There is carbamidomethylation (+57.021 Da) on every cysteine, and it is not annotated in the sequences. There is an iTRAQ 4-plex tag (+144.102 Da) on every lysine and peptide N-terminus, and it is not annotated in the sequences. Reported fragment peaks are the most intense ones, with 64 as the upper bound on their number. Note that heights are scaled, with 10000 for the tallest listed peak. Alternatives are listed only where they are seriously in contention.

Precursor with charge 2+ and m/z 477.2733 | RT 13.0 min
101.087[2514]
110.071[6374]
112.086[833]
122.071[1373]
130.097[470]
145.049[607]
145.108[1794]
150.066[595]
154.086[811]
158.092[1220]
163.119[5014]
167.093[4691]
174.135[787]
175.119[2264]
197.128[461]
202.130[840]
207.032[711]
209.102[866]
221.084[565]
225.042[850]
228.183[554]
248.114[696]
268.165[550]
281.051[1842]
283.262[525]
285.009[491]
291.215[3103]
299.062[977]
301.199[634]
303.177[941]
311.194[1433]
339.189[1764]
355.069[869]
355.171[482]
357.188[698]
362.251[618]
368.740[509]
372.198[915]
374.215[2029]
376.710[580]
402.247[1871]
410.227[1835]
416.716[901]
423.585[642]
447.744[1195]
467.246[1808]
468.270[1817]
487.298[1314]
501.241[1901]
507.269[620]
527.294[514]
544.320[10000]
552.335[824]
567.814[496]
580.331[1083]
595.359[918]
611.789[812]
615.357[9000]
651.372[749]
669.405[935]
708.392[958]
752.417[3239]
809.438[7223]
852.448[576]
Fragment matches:
544.32 y6
615.36 y7
110.07 immonium H
752.42 y8
175.12 y1
374.22 y4
410.23 b3
468.27 precursor-H2O(2+)
467.25 b4
145.11 intact tag
339.19 b2
311.19 a2
487.30 y5
158.09 y1-NH3
580.33 b5
708.39 b7
303.18 y3
209.10 int(HA)
202.13 b1
112.09 immonium R-NH3
552.34 a5
174.14 a1
651.37 b6
357.19 y4-NH3
376.71 y8(2+)
527.29 y6-NH3
What it could be: {"GHAGLAGAR": "confident, 99%"}
Modified residues: only the fixed ones | Calculated monoisotopic mass: 952.5324 Da | Precursor error: -0.4 ppm | Bonds covered: 8 of 8 | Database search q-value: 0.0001 | Protein's organism: Homo sapiens | Measured neutral mass: 952.532 Da | Order not fixed by the main ion series: none

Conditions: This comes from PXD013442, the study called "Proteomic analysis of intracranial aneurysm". Species of origin: Homo sapiens. The study examines the proteomic basis of intracranial aneurysm formation, rupture and subsequent cerebral vasospasm. Pooled brain vessel tissue and serum from three patient subgroups with intracranial aneurysm and a control group without cerebrovascular disorder were compared by iTRAQ labelling, with each run holding all four groups. Experimental condition: material: brain vessel tissue; groups in itraq mix: control and three intracranial aneurysm subgroups (pooled). The protein sample was treated with trypsin for digestion. MS instrument: LTQ Orbitrap | fragmentation: HCD.